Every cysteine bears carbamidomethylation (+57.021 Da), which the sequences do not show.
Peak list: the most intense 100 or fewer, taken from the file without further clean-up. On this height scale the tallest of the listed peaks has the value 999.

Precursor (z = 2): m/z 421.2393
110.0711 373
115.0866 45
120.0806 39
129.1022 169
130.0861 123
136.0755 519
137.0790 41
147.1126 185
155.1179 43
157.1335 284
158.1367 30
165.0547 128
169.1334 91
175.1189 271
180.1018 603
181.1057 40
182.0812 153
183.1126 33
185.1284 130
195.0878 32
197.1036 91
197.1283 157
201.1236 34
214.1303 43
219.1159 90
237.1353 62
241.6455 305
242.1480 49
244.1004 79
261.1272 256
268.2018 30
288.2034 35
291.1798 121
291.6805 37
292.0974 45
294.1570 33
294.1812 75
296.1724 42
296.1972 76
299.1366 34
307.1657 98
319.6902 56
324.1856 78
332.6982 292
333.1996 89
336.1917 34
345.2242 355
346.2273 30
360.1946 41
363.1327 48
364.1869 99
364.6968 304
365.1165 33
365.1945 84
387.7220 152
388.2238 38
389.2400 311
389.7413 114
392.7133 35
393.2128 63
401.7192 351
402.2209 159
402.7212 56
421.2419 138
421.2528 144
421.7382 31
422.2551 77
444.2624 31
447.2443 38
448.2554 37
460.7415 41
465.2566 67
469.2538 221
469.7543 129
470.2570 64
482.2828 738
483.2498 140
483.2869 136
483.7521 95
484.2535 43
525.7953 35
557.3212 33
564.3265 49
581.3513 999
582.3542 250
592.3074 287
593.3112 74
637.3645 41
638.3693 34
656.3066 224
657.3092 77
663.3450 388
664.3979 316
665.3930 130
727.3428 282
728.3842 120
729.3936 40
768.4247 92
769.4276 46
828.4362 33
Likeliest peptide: IM[+15.9949]VHGLR (prob. 0.99)
Theoretical neutral mass: 840.4640 Da; Intensity explained: 42%; Bonds covered: 6 of 6; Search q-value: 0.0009; Protein match: Aminotransferase (GQ588_09335, A0A857DJZ7); Position in protein: 299-305; Protein's organism: Dehalobacter restrictus; Observed mass: 840.464 Da; Order taken from the database: none
Peaks accounted for:
110.0711	Imm-H
175.1189	y1
197.1283	b2-CH4SO
241.6455	y4++
242.1480	y4++ isotope
261.1272	b2
288.2034	y2
291.1798	y5++
291.6805	y5++ isotope
294.1570	int VHG
296.1972	b3-CH4SO
332.6982	y6-CH4SO++
333.1996	y6-CH4SO++ isotope
345.2242	y3
346.2273	y3 isotope
360.1946	b3
364.6968	y6++
389.2400	prec-CH4SO++
389.7413	prec-CH4SO++ isotope
421.2419	prec++
465.2566	y4-NH3
482.2828	y4
483.2869	y4 isotope
564.3265	y5-NH3
581.3513	y5
582.3542	y5 isotope
728.3842	y6
729.3936	y6 isotope

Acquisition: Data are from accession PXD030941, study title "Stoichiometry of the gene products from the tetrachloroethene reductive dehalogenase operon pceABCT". The sample originates from Dehalobacter restrictus. Enzyme used for proteolysis: trypsin. Spectra were recorded on Orbitrap Exploris 480 using HCD fragmentation.